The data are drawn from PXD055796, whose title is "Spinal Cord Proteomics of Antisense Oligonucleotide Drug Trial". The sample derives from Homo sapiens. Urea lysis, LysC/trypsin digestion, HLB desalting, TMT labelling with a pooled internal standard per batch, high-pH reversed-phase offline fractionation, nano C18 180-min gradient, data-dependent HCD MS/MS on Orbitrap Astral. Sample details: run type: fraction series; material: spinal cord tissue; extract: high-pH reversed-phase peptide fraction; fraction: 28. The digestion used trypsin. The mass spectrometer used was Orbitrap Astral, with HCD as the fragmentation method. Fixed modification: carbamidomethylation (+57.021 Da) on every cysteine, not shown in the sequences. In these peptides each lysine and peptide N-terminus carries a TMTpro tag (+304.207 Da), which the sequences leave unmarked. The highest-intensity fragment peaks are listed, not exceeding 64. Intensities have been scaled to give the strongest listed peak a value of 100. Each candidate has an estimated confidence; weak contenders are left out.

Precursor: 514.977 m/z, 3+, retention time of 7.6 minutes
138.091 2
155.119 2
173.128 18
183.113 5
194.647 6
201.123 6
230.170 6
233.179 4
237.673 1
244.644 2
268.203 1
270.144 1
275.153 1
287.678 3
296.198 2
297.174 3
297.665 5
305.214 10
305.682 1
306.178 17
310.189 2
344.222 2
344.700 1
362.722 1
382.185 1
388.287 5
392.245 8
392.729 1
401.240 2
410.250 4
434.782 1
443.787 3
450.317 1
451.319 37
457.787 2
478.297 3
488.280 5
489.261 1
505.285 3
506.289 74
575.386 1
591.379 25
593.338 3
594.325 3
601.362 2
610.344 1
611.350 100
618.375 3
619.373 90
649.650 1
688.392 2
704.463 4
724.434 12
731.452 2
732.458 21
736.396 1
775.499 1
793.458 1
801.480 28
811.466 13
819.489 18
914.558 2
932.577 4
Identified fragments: 451.319 -> y1 +K, 611.350 -> y2 +C, 306.178 -> y2²⁺, 724.434 -> y3 +I, 362.722 -> y3²⁺, 392.245 -> b1 +S, 506.289 -> b2 +N, 819.489 -> b5 +TVL, 932.577 -> b6 +I, 593.338 -> y2-H2O, 594.325 -> y2-NH3, 297.665 -> y2-NH3²⁺, 488.280 -> b2-H2O, 489.261 -> b2-NH3, 688.392 -> b4-H2O, 801.480 -> b5-H2O, 914.558 -> b6-H2O, 478.297 -> a2, 173.128 -> TV-CO internal, 183.113 -> TV-H2O internal, 201.123 -> TV internal, 305.214 -> tag ion
Top candidate: SNTVLICK
P(correct): 95%
PTMs: only the fixed ones
Molecular formula: C55[13C]14H121N13[15N]4O19S
Theoretical neutral mass: 1541.9096 Da
Intensity explained: 61%
Taxon: Homo sapiens
Observed mass: 1541.909 Da